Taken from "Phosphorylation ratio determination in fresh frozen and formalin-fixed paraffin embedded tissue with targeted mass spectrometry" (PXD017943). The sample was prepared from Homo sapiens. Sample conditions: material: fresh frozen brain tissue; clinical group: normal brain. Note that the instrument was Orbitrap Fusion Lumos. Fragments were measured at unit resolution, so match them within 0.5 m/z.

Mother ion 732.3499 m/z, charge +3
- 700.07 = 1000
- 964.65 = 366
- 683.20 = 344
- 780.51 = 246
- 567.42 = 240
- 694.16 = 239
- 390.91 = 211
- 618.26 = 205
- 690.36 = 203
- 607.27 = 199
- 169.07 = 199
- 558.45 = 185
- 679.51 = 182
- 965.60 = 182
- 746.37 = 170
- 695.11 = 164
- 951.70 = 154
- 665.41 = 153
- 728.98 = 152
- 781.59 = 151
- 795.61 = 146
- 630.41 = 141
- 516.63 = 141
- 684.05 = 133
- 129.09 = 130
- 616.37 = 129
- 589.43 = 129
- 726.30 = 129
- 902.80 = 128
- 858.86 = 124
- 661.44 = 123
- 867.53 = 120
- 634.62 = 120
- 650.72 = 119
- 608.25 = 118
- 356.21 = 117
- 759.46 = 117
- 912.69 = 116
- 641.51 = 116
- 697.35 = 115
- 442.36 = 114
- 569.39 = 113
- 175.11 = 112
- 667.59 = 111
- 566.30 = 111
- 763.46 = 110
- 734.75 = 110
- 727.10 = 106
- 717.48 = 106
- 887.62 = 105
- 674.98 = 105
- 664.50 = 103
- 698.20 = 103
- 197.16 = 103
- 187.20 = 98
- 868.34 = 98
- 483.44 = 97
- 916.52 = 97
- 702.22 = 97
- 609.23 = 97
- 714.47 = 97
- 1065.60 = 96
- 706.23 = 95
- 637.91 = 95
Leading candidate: DAS(ph)PGRGSHGQTPSPGALPLGR, 75%; or DASPGRGS(ph)HGQTPSPGALPLGR, 10%
Taxon: Homo sapiens
Observed mass: 2194.028 Da
Peak labels for the leading candidate:
700.07,prec-H3PO4+++
964.65,y10
683.20,y7
780.51,y8
567.42,b12-H3PO4++
390.91,y8++
169.07,b2-H2O
965.60,y10 iso1
781.59,y8 iso1
684.05,y7 iso1
867.53,y9
442.36,y4
175.11,y1
763.46,y8-NH3
187.20,b2
1065.60,y11